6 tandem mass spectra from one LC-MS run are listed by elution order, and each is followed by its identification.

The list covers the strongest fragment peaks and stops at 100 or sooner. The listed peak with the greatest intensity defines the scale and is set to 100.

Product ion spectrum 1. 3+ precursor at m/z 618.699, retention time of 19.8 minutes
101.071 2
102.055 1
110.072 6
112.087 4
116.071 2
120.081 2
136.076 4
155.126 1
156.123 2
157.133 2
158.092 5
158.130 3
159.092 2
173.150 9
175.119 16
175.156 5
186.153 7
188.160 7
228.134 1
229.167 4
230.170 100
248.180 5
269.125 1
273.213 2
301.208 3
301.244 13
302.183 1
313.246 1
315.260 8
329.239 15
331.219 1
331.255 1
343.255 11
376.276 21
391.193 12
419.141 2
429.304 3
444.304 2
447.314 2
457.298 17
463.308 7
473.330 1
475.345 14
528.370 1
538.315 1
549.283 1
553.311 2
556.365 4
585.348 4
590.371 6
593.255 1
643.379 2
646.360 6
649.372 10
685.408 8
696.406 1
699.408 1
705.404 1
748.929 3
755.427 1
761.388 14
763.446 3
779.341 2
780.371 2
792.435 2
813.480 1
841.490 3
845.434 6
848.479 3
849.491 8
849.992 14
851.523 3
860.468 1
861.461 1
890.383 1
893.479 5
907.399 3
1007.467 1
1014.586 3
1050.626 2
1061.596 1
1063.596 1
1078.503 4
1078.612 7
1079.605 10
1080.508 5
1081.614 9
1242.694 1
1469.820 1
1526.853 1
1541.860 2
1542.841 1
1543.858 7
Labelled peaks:
* 376.28 = y1
* 463.31 = y2
* 649.37 = y4
* 585.35 = y6^2+
* 699.41 = y8^2+
* 329.24 = b1
* 457.30 = b2
* 556.37 = b3
* 685.41 = b4
* 848.48 = b5
* 696.41 = b8^2+
* 301.24 = a1
* 429.30 = a2
* 528.37 = a3
* 101.07 = imm. Q
* 102.06 = imm. E
* 136.08 = imm. Y
* 230.17 = tag ion
Peptide: (+229.16)-VQVEYK(+229.16)GESK(+229.16)
Assignment confidence: 99%
Likely interfering peptide: (+229.16)-VQWSDSER, 2+, precursor 618.31. Ions: y1 175.12, y3 391.19, y5 593.26, b3 643.38, b5 845.43

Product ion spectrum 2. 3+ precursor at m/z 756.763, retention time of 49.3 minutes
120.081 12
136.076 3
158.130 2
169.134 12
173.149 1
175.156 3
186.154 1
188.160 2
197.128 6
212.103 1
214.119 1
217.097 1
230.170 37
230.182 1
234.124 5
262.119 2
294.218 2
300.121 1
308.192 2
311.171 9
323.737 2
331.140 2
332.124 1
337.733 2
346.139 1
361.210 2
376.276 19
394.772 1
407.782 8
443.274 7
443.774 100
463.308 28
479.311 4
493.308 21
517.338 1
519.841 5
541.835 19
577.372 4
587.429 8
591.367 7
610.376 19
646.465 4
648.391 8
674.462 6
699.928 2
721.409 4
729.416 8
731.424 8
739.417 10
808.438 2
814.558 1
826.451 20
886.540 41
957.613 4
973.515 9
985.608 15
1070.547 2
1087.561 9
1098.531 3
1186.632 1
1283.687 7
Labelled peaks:
* 376.28 = y1
* 463.31 = y2
* 610.38 = y3
* 739.42 = y4
* 826.45 = y5
* 973.52 = y6
* 1087.56 = y7
* 1186.63 = y8
* 1283.69 = y9
* 587.43 = b1
* 294.22 = b1^2+
* 674.46 = b2
* 337.73 = b2^2+
* 886.54 = b4
* 443.77 = b4^2+
* 985.61 = b5
* 493.31 = b5^2+
* 541.84 = b6^2+
* 591.37 = b7^2+
* 648.39 = b8^2+
* 721.41 = y4-H2O
* 361.21 = y4-H2O^2+
* 808.44 = y5-H2O
* 646.47 = a2
* 957.61 = a5
* 169.13 = internal VP-CO
* 197.13 = internal VP
* 214.12 = internal VN
* 234.12 = internal NF-CO
* 262.12 = internal NF
* 300.12 = internal SPD
* 311.17 = internal PVN
* 120.08 = imm. F
* 230.17 = tag ion
Peptide: (+229.16)-K(+229.16)SPDVPVNFSEFSK(+229.16)
Assignment confidence: 99%

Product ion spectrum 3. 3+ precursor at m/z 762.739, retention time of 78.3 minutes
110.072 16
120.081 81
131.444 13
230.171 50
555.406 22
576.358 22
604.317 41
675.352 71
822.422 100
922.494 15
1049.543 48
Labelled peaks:
* 576.36 = y3
* 604.32 = b4
* 675.35 = b5
* 822.42 = b6
* 1049.54 = b8
* 120.08 = imm. F
* 230.17 = tag ion
Peptide: (+229.16)-STGEAFVQFASQDIAEK(+229.16)
Assignment confidence: 90%

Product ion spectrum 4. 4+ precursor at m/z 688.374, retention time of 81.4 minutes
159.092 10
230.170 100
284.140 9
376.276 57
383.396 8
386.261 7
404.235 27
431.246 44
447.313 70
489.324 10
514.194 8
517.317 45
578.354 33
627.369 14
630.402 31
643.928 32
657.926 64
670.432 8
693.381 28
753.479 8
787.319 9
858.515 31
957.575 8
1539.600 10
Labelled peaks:
* 376.28 = y1
* 447.31 = y2
* 578.35 = y3
* 693.38 = y4
* 404.24 = b2
* 517.32 = b3
* 630.40 = b4
* 858.52 = b6
* 957.58 = b7
* 657.93 = b8^2+
* 489.32 = a3
* 284.14 = internal PW
* 514.19 = internal PWDD
* 159.09 = imm. W
* 230.17 = tag ion
Peptide: (+229.16)-SSILLDVK(+229.16)PWDDETDMAK(+229.16)
Assignment confidence: 99%

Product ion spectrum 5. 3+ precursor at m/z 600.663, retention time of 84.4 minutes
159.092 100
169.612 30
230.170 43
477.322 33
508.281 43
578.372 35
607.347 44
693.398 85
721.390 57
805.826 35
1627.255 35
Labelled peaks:
* 477.32 = y2
* 578.37 = y3
* 693.40 = y4
* 508.28 = b2
* 607.35 = b3
* 721.39 = b5
* 159.09 = imm. W
* 230.17 = tag ion
Peptide: (+229.16)-MFVGGLSWDTTK(+229.16)
Assignment confidence: 99%

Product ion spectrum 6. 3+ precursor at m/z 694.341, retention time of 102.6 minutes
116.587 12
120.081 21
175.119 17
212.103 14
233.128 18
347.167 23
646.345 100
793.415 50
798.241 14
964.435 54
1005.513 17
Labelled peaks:
* 175.12 = y1
* 347.17 = y3
* 964.44 = y8
* 646.35 = b4
* 793.42 = b5
* 212.10 = internal PN
* 120.08 = imm. F
Peptide: (+229.16)-LGMDFPNLPYLEDGDR
Assignment confidence: 90%

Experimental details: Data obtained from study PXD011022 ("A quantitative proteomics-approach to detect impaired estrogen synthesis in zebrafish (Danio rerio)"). Derived from Danio rerio. Zebrafish were exposed for 21 days to the aromatase inhibitor fadrozole at 0, 0.1, 1 and 10 µg/L in a fish short-term reproduction assay to link aromatase inhibition with reproductive effects. Liver and gonad proteomes of each sex were quantified by TMT-6plex, with the dose groups and replicates pooled into one multiplexed run per tissue. Experimental condition: material: testis; time: 21 days exposure. Protease: trypsin. The data come from Q Exactive.